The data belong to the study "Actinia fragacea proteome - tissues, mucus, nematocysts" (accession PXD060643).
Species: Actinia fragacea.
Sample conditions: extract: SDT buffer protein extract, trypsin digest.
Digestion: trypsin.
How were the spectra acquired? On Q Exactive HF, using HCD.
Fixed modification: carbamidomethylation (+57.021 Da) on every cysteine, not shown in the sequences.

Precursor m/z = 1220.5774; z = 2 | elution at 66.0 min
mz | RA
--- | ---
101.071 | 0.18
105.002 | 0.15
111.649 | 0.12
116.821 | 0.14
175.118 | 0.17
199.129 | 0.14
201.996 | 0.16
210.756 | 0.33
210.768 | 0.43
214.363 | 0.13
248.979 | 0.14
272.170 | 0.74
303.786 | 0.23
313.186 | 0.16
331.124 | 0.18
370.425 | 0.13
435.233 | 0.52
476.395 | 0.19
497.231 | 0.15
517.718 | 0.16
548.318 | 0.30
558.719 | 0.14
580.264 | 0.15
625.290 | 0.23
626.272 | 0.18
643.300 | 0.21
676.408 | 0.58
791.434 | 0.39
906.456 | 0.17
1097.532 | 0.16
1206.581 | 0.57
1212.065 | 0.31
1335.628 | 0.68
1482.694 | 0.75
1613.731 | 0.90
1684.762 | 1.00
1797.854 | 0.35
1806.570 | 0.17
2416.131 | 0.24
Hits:
- IAQDNTLAMFEWNDDKLYPR: 99%
Modifications: none; Molecular formula: C109H162N28O34S; Calculated mass: 2439.1529 Da; Bond coverage: 14 of 19; Source protein: Acidic mammalian chitinase-like (LOC116307680, A0A6P8J1N3); Protein positions: 58-77; Neutral mass: 2439.140 Da; Residues whose order the peaks leave open: I1-Q3, D4-T6, W12-N13
Peak identities: 175.118 y_1+ | 272.170 y_2+ | 435.233 y_3+ | 548.318 y_4+ | 676.408 y_5+ | 791.434 y_6+ | 906.456 y_7+ | 1206.581 y_9+ | 1335.628 y_10+ | 1482.694 y_11+ | 1613.731 y_12+ | 1684.762 y_13+ | 1797.854 y_14+ | 313.186 b_3+ | 643.300 b_6+ | 625.290 b_6-H2O+ | 626.272 b_6-NH3+ | 1212.065 parent-NH3++ | 331.124 int(DNT) | 101.071 imm(Q)